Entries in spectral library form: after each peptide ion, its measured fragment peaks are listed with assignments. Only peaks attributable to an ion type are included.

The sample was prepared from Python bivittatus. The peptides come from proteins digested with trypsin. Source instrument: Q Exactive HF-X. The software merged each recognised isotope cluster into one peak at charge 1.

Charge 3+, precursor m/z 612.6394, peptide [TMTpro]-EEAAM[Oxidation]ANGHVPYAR
110.072	36	imm. H
167.093	6	int GH-28
175.119	21	y1
195.088	6	int GH
434.257	7	b1
489.245	9	y4-17
506.272	100	y4
563.300	16	b2
605.340	35	y5
634.337	35	b3
705.373	48	b4
742.398	11	y6
788.411	11	b5-64
799.421	8	y7
852.407	10	b5
859.446	7	b6-64
913.464	7	y8
984.500	5	y9
1030.511	14	b8-64
1094.509	9	b8
1167.571	6	b9-64
1203.574	9	a9
1231.567	6	b9
Reliability: 0.99

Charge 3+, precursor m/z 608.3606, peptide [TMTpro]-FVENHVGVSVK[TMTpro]
110.072	100	imm. H
120.081	5	imm. F
305.214	8	cleaved tag
451.320	30	y1
452.283	10	b1
550.388	10	y2
551.352	10	b2
637.421	27	y3
680.392	27	b3
736.490	5	y4
766.442	8	a4
793.510	38	y5
794.437	84	b4
892.579	9	y6
903.501	27	a5
914.469	9	b5-17
931.495	43	b5
1030.564	6	b6
1070.560	3	b7-17
1087.585	15	b7
1255.675	4	b9-18
Reliability: 0.99

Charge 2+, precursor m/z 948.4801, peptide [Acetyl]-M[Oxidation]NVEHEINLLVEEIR
110.072	33	imm. H
175.119	22	y1
190.054	29	b1
240.098	15	b2-64
267.109	18	int EH
288.204	33	y2
304.097	27	b2
339.167	17	b3-64
375.170	15	a3
396.152	7	int EHE
403.165	15	b3
417.246	9	y3
546.289	13	y4
605.269	13	b5-64
645.358	14	y5
669.268	9	b5
734.310	19	b6-64
758.442	19	y6
798.310	13	b6
871.525	8	y7
872.529	9	y7 isotope
985.570	21	y8
1074.522	10	b9-64
1098.654	71	y9
1227.697	72	y10
1364.756	100	y11
1475.783	12	y12-18
1493.799	52	y12
Reliability: 0.99

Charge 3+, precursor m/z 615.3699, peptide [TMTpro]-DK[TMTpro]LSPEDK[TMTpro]
305.214	38	cleaved tag
420.242	35	b1
451.320	61	y1
566.347	18	y2
792.443	67	y4
852.544	18	b2
879.474	29	y5
937.631	12	a3
965.628	21	b3
992.556	10	y6
1052.660	38	b4
1393.778	23	b7
1424.863	17	y7
1844.093	100	precursor
Reliability: 0.99

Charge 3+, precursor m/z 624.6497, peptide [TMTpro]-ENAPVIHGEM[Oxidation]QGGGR
110.072	66	imm. H
158.092	4	y1-17
169.133	6	int PV-28
175.119	5	y1
195.088	6	int HG
197.128	6	int PV
251.150	6	int IH
346.184	5	y4
434.257	8	b1
472.703	9	y9^2
474.242	5	y5
548.300	31	b2
557.279	13	y6-64
591.342	10	a3
619.337	100	b3
686.322	9	y7-64
716.389	21	b4
743.343	78	y8-64
750.320	4	y7
787.464	16	a5
807.341	31	y8
815.458	70	b5
880.402	92	y9-64
900.546	6	a6
928.542	35	b6
944.400	9	y9
993.486	11	y10-64
1057.483	9	y10
1065.602	6	b7
1092.554	6	y11-64
1122.622	5	b8
1189.607	24	y12-64
Reliability: 0.99

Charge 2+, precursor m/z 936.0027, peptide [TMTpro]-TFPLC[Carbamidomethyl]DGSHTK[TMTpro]
305.215	11	cleaved tag
378.268	3	a1
406.263	27	b1
451.321	24	y1
525.336	8	a2
535.321	7	b2-18
552.368	17	y2
553.331	26	b2
689.427	12	y3
763.468	7	b4
776.459	4	y4
833.481	29	y5
948.509	7	y6
1038.526	19	b6
1108.540	8	y7
1182.581	7	b8
1221.623	3	y8
1318.675	37	y9
1465.745	15	y10
1871.000	100	precursor
Reliability: 0.99